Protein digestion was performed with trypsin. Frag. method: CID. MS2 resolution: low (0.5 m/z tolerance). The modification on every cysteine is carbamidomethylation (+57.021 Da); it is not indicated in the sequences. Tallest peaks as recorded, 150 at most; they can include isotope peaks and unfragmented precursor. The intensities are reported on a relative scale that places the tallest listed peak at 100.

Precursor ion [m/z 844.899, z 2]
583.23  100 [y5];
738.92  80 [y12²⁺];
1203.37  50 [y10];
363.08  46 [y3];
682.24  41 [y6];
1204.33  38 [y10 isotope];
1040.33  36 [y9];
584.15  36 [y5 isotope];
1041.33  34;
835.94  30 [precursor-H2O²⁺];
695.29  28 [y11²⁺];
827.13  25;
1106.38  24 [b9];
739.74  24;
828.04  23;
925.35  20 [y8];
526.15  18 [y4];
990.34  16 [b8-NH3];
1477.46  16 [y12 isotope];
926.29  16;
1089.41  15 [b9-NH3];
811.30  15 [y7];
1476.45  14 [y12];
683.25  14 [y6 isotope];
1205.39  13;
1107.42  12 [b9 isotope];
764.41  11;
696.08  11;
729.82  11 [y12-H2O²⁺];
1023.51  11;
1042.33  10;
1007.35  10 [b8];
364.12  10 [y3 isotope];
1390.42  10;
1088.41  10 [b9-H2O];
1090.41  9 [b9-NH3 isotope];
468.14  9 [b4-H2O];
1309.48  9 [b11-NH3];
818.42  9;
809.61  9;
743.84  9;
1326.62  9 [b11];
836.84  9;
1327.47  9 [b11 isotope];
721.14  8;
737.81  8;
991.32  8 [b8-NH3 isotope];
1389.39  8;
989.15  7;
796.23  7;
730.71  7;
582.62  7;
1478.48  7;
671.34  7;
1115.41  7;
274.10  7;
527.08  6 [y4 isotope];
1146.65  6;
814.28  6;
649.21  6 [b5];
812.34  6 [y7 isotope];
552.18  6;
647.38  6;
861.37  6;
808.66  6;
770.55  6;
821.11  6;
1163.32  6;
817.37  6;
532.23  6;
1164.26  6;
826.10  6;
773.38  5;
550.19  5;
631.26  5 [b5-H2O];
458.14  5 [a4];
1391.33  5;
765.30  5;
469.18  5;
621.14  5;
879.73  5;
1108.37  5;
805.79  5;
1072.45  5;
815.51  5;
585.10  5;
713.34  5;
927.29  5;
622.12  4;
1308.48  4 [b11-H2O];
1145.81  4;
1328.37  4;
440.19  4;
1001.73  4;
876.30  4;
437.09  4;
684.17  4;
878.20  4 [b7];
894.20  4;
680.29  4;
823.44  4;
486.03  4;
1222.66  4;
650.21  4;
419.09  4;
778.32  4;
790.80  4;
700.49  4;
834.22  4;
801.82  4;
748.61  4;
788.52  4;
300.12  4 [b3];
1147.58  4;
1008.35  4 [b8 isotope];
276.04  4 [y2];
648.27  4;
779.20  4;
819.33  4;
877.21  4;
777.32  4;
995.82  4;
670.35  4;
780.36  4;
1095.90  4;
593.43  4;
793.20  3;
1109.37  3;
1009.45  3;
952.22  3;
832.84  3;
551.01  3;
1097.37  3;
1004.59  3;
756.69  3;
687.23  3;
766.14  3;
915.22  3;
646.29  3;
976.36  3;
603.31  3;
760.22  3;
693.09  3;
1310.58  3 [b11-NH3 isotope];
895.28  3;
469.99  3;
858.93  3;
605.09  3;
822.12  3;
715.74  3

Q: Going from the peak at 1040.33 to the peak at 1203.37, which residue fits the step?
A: The residue mass of tyrosine (Y) is 163.06, which matches the gap of 163.04.

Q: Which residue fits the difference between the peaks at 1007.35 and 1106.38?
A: Taking the difference yields 99.03, in agreement with valine (V), residue mass 99.07.

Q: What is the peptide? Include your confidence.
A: LVSWYDNEVGYSTR, confident

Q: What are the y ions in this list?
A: y2, y3, y4, y5, y6, y7, y8, y9, y10, y11 and y12.

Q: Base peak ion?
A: The ion at m/z 583.23 is y5, corresponding to the last 5 residues (GYSTR), charge 1+.